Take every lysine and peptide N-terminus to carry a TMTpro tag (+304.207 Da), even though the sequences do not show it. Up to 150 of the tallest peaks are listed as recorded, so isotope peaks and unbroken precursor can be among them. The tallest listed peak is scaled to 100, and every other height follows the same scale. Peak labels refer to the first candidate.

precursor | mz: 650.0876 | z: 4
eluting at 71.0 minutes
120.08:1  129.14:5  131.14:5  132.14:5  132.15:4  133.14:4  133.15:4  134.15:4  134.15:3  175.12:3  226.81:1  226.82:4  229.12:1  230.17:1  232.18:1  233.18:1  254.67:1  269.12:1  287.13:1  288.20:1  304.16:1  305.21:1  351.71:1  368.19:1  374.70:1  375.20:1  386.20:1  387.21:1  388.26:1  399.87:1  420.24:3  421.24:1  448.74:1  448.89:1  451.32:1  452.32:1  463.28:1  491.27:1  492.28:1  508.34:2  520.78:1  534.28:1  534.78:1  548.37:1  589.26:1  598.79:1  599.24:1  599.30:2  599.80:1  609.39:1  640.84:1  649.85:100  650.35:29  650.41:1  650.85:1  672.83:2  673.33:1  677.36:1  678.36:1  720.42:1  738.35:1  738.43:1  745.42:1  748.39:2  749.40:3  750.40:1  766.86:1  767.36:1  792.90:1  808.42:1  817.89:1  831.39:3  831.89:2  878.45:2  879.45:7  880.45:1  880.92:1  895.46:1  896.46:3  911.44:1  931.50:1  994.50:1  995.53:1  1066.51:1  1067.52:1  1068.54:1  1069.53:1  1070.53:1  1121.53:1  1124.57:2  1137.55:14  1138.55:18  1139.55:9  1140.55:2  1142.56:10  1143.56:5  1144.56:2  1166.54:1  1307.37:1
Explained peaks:
451.32  y1
508.34  y2
254.67  y2++
609.39  y3
738.43  y4
931.50  b6
534.78  b7++
599.30  b8++
399.87  b8+++
672.83  b9++
448.89  b9+++
738.35  b10++
766.86  b11++
831.39  b12++
880.92  b13++
720.42  y4-H2O
1069.53  y17-H2O++
120.08  imm(F)
305.21  whole tag
129.14  reporter ion
131.14  reporter ion
132.14  reporter ion
132.15  reporter ion
133.14  reporter ion
133.15  reporter ion
134.15  reporter ion
134.15  reporter ion
452.32  y1 M+1
599.80  b8++ M+1
673.33  b9++ M+1
767.36  b11++ M+1
831.89  b12++ M+1
Call: HGDIFGHEFMGEVVETGK [99%]
Formula: C104[13C]14H179N25[15N]4O34S
Calculated mass: 2596.3241 Da
Mass error: -1.1 ppm
Cleavages seen: 12 of 17
Order not shown by the fragments: H1-G6
Likely also present: DAWAFVER (2+), giving y1 175.12, y2 304.16, b2 491.27, b3 677.36, b4 748.39, y7 878.45, b5 895.46

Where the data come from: Protease used: trypsin. Measurements were performed with Orbitrap Fusion Lumos as the instrument.